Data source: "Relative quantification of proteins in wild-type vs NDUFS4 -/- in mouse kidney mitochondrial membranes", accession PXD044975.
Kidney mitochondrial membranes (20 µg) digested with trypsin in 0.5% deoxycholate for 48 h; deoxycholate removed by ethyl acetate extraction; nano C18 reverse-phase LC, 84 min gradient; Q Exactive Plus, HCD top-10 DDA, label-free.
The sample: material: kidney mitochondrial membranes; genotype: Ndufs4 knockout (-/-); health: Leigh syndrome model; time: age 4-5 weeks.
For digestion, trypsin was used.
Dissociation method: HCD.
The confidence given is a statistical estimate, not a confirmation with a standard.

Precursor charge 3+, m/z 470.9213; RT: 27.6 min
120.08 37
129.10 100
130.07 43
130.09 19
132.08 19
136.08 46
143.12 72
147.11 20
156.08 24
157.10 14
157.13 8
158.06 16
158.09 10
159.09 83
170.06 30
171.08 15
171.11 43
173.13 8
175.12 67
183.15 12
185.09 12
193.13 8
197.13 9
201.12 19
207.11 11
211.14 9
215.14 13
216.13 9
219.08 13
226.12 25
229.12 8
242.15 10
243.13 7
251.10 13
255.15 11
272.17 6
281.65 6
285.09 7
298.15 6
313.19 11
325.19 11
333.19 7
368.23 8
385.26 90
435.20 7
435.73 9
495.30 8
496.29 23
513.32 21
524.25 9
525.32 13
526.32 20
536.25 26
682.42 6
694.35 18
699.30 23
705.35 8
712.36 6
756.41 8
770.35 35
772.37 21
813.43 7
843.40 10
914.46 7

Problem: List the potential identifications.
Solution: PSKPSTGGWQPLR, probability 99%

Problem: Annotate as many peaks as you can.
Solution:
y1 +R	175.12
y3 +PL	385.26
y3++	193.13
y4 +Q	513.32
y6 +GW	756.41
y7 +G	813.43
b2 +PS	185.09
b3 +K	313.19
b3++	157.10
b8	712.36
y1-NH3	158.09
y3-NH3	368.23
y4-H2O	495.30
y4-NH3	496.29
b8-H2O	694.35
W immonium	159.09

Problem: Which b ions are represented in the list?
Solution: b2, b3 and b8.

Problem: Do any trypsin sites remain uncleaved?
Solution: No, none.